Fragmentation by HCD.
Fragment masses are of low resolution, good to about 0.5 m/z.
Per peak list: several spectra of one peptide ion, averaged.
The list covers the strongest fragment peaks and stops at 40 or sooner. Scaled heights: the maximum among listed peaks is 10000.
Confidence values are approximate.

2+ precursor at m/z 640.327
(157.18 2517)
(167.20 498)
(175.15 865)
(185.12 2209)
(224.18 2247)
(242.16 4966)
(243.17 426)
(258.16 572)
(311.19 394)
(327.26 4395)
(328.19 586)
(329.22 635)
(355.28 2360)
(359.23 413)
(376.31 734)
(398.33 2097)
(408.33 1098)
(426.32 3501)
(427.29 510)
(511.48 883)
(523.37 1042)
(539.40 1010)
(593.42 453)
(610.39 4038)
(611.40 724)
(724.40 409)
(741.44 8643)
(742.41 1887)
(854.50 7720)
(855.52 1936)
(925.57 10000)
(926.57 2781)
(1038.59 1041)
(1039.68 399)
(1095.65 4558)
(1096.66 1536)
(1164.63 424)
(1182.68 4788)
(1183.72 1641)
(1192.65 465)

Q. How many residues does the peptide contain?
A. Peptide length = 12 residues.

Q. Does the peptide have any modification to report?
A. No, none to report.

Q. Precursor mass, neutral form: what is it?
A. (m/z − 1.00728) × 2 = 1278.639 Da.

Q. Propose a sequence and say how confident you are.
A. PSGLAIMSFSNR
Confidence: 0.99

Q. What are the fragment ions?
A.
925.57	y8+
741.44	y6+
854.50	y7+
242.16	b3+
1182.68	y11+
1095.65	y10+
327.26	a4+
610.39	y5+
426.32	b5+
926.57	y8+ M+1
157.18	a2+ or y1-H2O+
355.28	b4+
224.18	b3-H2O+
185.12	b2+
398.33	a5+
855.52	y7+ M+1
742.41	y6+ M+1
1183.72	y11+ M+1
1096.66	y10+ M+1
408.33	b5-H2O+
523.37	y4+
1038.59	y9+
539.40	b6+
175.15	y1+
376.31	y3+
611.40	y5+ M+1
427.29	b5+ M+1
167.20	b2-H2O+
593.42	y5-NH3+
1164.63	y11-H2O+
359.23	y3-NH3+
724.40	y6-NH3+
1039.68	y9+ M+1